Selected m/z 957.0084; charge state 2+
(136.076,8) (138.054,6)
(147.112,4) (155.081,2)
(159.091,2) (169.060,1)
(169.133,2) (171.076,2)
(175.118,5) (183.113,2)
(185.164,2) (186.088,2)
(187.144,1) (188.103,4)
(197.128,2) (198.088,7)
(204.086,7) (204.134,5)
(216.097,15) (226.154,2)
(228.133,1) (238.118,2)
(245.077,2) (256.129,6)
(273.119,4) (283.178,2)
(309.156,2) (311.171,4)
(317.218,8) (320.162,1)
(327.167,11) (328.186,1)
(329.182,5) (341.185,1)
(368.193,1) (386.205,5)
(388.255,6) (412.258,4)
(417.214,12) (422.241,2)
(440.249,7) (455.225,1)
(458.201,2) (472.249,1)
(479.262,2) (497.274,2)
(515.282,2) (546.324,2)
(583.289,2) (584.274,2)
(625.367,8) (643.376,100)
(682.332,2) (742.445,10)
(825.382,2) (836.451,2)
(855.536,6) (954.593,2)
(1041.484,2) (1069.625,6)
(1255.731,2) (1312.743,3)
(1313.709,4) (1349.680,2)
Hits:
- NTLGSQGWDVLVPGTALGK (confident)
Mods: none
Precursor mass error: -1.7 ppm
Matched intensity: 74%
Bonds covered: 13 of 18
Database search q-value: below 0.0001
Measured neutral mass: 1912.002 Da
Residues whose order the peaks leave open: N1-T2, S5-W8, G14-T15
Ion assignments:
147.112: y1
155.081: internal-PG
159.091: imm. W
169.133: internal-VP-CO
186.088: internal-QG
188.103: a2
197.128: internal-VP
198.088: b2-H2O
204.134: y2
216.097: b2
238.118: internal-PGT-H2O
256.129: internal-PGT
273.119: internal-GSQ
311.171: b3-H2O
317.218: y3
327.167: internal-PGTA
328.186: internal-DVL
329.182: b3
368.193: b4-H2O
386.205: b4
388.255: y4
440.249: internal-PGTAL
455.225: b5-H2O
458.201: internal-GWDV
497.274: internal-PGTALG
546.324: y6
625.367: y7-H2O
643.376: y7
742.445: y8
855.536: y9
954.593: y10
1069.625: y11
1349.680: b13-H2O

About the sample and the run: This sample is of Glycine max origin. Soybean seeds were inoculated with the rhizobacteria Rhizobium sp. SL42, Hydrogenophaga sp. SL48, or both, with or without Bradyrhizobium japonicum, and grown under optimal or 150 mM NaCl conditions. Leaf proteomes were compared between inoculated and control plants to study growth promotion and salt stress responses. Experimental condition: material: leaf; setting: growth chamber, vermiculite; time: 28 days after planting. The proteins underwent trypsin digestion. Acquired on Q Exactive HF.